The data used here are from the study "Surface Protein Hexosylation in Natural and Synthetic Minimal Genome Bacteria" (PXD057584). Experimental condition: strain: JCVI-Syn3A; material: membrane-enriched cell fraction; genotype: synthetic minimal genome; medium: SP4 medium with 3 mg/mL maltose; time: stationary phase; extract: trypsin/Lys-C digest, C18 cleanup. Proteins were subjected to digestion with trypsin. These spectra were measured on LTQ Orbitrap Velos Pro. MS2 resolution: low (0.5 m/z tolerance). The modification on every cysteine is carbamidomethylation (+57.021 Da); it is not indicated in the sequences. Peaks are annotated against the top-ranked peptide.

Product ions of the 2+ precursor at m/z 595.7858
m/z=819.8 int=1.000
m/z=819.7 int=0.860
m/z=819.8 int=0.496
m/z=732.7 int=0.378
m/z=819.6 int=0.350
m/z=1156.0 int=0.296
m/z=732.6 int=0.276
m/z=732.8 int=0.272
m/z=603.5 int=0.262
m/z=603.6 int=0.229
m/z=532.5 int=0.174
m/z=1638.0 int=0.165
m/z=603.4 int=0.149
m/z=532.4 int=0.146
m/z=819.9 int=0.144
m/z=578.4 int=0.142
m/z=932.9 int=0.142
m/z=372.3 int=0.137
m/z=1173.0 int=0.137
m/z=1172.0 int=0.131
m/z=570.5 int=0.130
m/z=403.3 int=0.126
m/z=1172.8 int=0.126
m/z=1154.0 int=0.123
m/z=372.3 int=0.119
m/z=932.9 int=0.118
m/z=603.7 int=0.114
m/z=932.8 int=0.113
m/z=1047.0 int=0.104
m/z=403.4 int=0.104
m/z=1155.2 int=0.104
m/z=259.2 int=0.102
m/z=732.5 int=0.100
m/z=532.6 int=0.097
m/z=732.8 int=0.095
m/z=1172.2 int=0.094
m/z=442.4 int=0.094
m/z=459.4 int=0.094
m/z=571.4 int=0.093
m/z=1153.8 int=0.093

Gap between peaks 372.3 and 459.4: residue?
Observed difference: 87.1. Matching residue: serine (S). Residue mass: 87.0.

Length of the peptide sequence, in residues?
The peptide is 11 residues long.

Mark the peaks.
403.3  y3 +VER
532.5  y4 +E
603.5  y5 +A
732.7  y6 +E
819.8  y7 +S
932.9  y8 +L
259.2  b3 +SGN
372.3  b4 +L
459.4  b5 +S
442.4  b5-NH3
570.5  b6-H2O

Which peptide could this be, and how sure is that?
SGNLSEAEVER
Reliability: 99%

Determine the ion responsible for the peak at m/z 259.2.
m/z 259.2: b3, the first 3 residues (SGN), charge 1+.

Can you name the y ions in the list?
y3, y4, y5, y6, y7 and y8.

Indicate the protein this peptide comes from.
Chaperone protein DnaK (dnaK, Q6MT06, Mycoplasma mycoides), residues 476 to 486.